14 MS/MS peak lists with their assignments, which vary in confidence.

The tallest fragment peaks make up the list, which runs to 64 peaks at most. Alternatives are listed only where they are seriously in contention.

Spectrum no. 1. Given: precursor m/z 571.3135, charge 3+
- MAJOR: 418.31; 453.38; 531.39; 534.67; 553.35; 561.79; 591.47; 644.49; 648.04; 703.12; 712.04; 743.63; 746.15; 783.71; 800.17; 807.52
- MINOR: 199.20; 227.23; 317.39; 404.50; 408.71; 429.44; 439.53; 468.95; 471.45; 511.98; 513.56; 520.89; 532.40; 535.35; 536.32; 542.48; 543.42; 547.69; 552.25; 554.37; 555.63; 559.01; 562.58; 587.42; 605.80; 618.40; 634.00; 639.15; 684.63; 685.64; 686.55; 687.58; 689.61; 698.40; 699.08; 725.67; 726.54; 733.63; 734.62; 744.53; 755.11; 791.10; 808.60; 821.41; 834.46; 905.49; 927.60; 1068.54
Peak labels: [(531.39, "y5+"), (418.31, "y4+"), (648.04, "b11++"), (591.47, "b10++"), (644.49, "y6+"), (746.15, "b13-H2O++"), (807.52, "y7+"), (534.67, "b9++"), (453.38, "b8++"), (783.71, "b14++ or y14-H2O++"), (698.40, "b12++"), (618.40, "b5+"), (905.49, "b8+"), (834.46, "b7+"), (755.11, "b13++"), (808.60, "y7+ 13C"), (317.39, "y3+"), (532.40, "y5+ 13C"), (1068.54, "b9+")]
Possible identities:
#1 KNDFISEAYLLTIGK (99%)
Calculated monoisotopic mass: 1710.9192 Da
Backbone bonds with an ion: 8 of 14

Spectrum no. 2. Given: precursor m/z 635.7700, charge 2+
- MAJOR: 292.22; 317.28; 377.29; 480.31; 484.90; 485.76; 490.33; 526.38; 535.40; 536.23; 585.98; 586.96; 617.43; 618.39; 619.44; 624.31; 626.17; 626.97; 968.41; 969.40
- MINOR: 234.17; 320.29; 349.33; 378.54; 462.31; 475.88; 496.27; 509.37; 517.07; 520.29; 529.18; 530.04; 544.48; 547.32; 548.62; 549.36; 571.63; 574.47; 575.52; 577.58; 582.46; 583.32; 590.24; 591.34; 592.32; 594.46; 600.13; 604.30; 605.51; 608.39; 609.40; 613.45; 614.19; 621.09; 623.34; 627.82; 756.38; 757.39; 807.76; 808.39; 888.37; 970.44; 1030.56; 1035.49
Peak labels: none made
Possible identities: no peptide assigned

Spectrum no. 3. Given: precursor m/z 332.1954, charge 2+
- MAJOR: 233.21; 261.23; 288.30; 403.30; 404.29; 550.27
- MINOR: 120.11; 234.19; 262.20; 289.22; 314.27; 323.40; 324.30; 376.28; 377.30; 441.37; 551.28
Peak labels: none made
Possible identities: no reliable match

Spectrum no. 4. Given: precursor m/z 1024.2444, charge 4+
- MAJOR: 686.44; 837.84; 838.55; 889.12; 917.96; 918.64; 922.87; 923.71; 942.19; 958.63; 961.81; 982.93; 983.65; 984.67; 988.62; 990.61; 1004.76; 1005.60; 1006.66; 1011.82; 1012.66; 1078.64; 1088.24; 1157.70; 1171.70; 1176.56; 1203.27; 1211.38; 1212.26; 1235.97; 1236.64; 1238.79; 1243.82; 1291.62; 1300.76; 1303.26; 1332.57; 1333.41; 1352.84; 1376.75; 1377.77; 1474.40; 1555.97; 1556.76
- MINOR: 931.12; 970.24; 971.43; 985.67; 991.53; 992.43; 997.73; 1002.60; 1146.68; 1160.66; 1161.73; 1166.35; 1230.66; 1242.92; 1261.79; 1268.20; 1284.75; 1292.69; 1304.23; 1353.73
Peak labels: none made
Possible identities: no confident match

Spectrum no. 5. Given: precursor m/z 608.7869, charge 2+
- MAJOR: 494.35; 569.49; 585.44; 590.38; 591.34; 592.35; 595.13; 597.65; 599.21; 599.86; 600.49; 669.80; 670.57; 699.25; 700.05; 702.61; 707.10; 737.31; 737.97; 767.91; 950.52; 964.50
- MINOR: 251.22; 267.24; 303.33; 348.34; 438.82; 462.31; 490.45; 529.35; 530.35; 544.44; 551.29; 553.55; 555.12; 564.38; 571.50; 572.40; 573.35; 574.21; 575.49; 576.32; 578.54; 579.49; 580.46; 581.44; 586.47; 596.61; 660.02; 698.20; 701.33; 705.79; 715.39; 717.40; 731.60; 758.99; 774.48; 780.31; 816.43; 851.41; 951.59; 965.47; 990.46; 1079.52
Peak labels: [(599.86, "precursor-H2O++"), (950.52, "y8+"), (851.41, "y7+"), (267.24, "b2+"), (951.59, "y8+ 13C"), (1079.52, "y9+"), (579.49, "y4+"), (348.34, "b3-H2O+"), (303.33, "y2+")]
Possible identities:
#1 HEVSNAEFQR (60%)

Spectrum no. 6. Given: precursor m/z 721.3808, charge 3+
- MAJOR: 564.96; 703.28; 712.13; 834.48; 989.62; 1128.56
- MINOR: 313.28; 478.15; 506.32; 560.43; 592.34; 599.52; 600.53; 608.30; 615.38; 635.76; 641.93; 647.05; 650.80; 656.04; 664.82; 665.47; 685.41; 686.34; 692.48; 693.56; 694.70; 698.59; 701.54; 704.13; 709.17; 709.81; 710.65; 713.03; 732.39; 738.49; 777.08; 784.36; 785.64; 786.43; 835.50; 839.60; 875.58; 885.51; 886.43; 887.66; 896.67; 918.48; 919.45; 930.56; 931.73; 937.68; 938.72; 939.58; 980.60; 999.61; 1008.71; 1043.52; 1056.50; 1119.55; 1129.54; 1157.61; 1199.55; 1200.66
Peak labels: none made
Possible identities: none found

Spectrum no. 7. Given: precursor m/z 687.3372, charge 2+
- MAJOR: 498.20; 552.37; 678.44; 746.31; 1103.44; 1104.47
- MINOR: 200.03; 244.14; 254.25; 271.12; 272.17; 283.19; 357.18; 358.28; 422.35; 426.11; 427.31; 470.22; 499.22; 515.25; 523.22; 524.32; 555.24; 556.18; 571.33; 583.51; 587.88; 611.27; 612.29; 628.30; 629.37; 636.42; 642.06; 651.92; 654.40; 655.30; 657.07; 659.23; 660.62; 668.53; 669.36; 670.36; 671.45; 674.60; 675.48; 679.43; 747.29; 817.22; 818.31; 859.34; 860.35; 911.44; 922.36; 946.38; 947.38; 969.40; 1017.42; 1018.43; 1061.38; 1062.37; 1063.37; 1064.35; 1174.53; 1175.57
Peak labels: [(678.44, "precursor-H2O++"), (746.31, "y6+"), (1103.44, "y9+"), (552.37, "y9++"), (498.20, "b5-NH3+"), (1104.47, "y9+ 13C"), (747.29, "y6+ 13C"), (611.27, "b6-NH3+"), (587.88, "y10++"), (628.30, "b6+"), (859.34, "y7+"), (271.12, "b3+"), (1174.53, "y10+"), (499.22, "b5-NH3+ 13C"), (629.37, "b6+ 13C"), (860.35, "y7+ 13C"), (612.29, "b6-NH3+ 13C"), (1175.57, "y10+ 13C")]
Possible identities:
#1 QAAPFLPSEEER (65%)

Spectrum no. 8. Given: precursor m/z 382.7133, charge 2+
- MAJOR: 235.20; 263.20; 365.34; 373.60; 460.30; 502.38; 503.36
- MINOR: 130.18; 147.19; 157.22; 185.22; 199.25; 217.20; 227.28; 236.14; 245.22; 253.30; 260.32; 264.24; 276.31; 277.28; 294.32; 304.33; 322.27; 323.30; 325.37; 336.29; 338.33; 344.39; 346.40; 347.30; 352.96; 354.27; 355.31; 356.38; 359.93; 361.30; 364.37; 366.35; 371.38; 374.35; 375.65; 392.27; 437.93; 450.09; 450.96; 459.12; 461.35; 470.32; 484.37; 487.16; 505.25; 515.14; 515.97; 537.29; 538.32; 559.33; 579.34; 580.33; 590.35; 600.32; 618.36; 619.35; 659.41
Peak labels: none made
Possible identities: unassigned

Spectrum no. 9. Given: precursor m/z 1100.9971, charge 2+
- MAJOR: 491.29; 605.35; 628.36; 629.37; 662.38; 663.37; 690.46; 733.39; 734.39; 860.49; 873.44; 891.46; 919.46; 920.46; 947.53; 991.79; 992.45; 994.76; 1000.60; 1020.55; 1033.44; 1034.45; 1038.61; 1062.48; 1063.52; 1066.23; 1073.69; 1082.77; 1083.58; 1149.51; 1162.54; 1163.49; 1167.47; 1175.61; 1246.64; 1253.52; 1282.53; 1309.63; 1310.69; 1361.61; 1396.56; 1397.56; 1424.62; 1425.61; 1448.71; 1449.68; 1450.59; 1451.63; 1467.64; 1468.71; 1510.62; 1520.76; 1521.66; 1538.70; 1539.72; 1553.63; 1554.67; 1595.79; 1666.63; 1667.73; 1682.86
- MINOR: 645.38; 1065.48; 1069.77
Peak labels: [(1449.68, "b14-H2O+"), (734.39, "y6+ or b6+"), (1309.63, "b12+"), (1467.64, "y14+ or b14+"), (605.35, "y5+"), (1397.56, "b13+ 13C"), (1310.69, "b12+ 13C"), (1396.56, "b13+"), (1595.79, "y15+")]
Possible identities:
#1 SEKM[Oxidation]NKNSESSASAEETIDK (50%)

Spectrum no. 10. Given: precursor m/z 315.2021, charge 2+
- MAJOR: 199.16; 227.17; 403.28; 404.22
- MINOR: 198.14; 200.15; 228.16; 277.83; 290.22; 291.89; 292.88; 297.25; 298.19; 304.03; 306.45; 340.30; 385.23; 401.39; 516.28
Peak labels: [(403.28, "y5+"), (227.17, "b2+"), (199.16, "a2+"), (404.22, "y5+ 13C"), (516.28, "y6+")]
Possible identities:
#1 LIAGGAK (70%)

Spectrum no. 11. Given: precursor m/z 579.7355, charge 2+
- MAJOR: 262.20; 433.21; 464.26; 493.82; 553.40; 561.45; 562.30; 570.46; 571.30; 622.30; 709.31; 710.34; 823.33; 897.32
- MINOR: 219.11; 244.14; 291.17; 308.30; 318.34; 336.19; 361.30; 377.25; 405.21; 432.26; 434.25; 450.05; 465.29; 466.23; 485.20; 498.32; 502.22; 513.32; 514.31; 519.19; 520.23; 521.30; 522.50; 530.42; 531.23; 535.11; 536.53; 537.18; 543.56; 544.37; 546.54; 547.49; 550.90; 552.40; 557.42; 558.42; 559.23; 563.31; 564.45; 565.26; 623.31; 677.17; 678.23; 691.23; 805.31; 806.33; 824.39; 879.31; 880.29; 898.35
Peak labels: none made
Possible identities: no peptide assigned

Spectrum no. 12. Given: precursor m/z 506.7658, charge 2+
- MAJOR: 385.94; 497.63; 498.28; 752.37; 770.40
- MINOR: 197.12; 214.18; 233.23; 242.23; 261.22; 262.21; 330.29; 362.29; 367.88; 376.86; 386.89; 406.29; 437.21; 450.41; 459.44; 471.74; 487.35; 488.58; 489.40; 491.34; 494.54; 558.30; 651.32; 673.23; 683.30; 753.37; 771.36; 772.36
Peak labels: [(497.63, "precursor-H2O++"), (752.37, "y6+"), (753.37, "y6+ 13C"), (233.23, "a2+"), (261.22, "b2+"), (651.32, "y5+"), (362.29, "b3+")]
Possible identities:
#1 IFTFNQSR (40%)

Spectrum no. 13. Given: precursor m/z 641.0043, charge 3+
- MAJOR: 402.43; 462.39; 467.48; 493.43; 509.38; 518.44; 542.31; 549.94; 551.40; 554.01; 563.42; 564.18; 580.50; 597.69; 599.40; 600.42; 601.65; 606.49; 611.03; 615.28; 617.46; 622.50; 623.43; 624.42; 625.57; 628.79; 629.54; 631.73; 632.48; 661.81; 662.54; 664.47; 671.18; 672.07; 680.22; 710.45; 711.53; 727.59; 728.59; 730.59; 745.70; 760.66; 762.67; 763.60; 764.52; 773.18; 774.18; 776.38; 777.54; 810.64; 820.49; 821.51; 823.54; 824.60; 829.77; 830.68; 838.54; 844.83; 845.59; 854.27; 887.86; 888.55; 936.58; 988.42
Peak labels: [(710.45, "y6+ or b6+"), (606.49, "y10++ or b10++"), (549.94, "b9++"), (823.54, "y7+"), (493.43, "b8++"), (563.42, "y5+"), (844.83, "b14++"), (730.59, "b12++"), (760.66, "y13++"), (462.39, "y4+"), (936.58, "y8+"), (838.54, "b7+"), (680.22, "b11++"), (402.43, "b3+"), (542.31, "y9++")]
Possible identities:
#1 IC[Carbamidomethyl]QPPNQFLLFTDISK (90%)
Calculated monoisotopic mass: 1919.9815 Da
Backbone bonds with an ion: 7 of 15

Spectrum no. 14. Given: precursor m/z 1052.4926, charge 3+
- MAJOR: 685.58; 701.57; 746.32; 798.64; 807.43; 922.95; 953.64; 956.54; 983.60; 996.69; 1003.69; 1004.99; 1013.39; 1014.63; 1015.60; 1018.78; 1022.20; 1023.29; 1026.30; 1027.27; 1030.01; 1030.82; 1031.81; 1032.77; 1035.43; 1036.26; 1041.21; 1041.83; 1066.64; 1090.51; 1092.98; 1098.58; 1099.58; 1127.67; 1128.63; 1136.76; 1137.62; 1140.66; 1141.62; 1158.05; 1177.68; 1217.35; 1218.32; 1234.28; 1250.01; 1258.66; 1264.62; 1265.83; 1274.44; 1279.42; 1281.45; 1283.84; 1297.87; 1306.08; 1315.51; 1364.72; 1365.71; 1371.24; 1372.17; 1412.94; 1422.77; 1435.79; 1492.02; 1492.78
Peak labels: [(1127.67, "y10+"), (1274.44, "y11+"), (701.57, "y6+"), (1030.01, "y19++"), (1128.63, "y10+ 13C"), (1364.72, "b12+"), (1365.71, "b12+ 13C")]
Possible identities:
#1 FLYSVDC[Carbamidomethyl]PDPGLTEASEM[Oxidation]NPSQTALQLR (90%)
Calculated monoisotopic mass: 3154.4587 Da
Backbone bonds with an ion: 5 of 27
Protein: Fibropellin-1 (A0A8W8JHD7)

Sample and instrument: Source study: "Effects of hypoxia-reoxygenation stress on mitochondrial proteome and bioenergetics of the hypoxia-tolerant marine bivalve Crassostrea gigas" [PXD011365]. Organism: Magallana gigas. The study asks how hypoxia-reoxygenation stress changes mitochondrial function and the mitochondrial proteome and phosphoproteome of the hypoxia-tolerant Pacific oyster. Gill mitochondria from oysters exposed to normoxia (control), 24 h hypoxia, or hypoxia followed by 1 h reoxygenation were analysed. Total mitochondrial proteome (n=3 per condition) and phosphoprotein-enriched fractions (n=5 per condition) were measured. The digestion used trypsin. Expect fragment mass errors of up to 0.5 m/z.